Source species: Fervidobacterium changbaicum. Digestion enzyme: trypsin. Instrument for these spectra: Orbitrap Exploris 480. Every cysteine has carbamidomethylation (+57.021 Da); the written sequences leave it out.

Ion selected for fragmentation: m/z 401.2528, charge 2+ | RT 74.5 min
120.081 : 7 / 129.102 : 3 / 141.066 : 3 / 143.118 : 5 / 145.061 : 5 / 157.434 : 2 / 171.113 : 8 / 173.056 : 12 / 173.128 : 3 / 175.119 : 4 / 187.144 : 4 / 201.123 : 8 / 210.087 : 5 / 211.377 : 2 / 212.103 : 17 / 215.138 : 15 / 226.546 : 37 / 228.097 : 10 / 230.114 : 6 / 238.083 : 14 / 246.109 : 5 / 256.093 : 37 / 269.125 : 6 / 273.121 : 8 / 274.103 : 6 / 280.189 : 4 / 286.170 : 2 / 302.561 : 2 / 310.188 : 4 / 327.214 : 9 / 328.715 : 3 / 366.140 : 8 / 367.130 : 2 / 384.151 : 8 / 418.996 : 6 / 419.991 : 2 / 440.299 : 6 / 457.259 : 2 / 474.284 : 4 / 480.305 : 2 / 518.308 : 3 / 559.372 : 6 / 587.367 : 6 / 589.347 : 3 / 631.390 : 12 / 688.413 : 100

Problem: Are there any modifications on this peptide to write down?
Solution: None to report.

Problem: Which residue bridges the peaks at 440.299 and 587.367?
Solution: With a residue mass of 147.068, phenylalanine (F) matches the gap of 147.068.

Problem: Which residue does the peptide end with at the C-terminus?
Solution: V = valine.

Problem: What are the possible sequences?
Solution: IGLRFPV (0.98)

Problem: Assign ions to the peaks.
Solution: [(215.138, "y2 +PV"), (518.308, "y4 +RF"), (631.390, "y5 +L"), (688.413, "y6 +G"), (171.113, "b2 +IG"), (440.299, "b4 +LR"), (587.367, "b5 +F"), (143.118, "a2"), (559.372, "a5"), (327.214, "int(GLR)"), (474.284, "int(GLRF)"), (120.081, "imm F")]

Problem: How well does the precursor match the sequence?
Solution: Since the calculated m/z is 401.2527, the error works out to +0.2 ppm.

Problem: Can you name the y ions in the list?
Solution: y2, y4, y5 and y6.